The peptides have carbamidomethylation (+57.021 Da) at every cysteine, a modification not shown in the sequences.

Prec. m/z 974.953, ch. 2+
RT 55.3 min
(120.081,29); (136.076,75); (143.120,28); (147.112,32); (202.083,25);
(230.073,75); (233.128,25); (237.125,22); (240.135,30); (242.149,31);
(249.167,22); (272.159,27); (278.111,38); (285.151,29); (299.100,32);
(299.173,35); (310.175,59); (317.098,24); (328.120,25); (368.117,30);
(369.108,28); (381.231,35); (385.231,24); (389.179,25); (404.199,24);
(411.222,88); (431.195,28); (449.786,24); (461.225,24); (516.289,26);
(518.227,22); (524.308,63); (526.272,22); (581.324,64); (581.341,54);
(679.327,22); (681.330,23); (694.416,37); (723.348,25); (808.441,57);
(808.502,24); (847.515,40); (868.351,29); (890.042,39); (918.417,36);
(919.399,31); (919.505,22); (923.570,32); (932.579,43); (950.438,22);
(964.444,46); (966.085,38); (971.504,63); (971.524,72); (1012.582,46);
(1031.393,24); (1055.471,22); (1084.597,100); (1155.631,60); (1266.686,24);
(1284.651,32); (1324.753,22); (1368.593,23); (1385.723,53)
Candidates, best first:
#1 NDSSCTEALYNIGLTYK, probability 99%
PTMs: only the fixed ones
Elemental formula: C83H129N21O31S
Monoisotopic mass: 1947.8884 Da
Backbone bonds with an ion: 13 of 16
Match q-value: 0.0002
Protein's organism: Mus musculus
Fragment ions: {"y1": 147.112, "y2": 310.175, "y3": 411.222, "y4": 524.308, "y5": 581.324, "y6": 694.416, "y7": 808.441, "y8": 971.524, "y9": 1084.597, "y10": 1155.631, "y11": 1284.651, "y12": 1385.723, "b2": 230.073, "b12": 1368.593, "y11-H2O": 1266.686, "b3-H2O": 299.100, "a2": 202.083, "internal-GLT": 272.159, "imm(Y)": 136.076}

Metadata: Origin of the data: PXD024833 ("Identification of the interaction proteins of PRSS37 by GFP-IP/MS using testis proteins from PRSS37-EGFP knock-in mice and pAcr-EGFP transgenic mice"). The sample comes from Mus musculus. Experimental condition: material: testis; genotype: PRSS37-EGFP knock-in heterozygous; extract: anti-GFP immunoprecipitation. Peptides were produced with trypsin as the protease. Source instrument: TripleTOF 5600.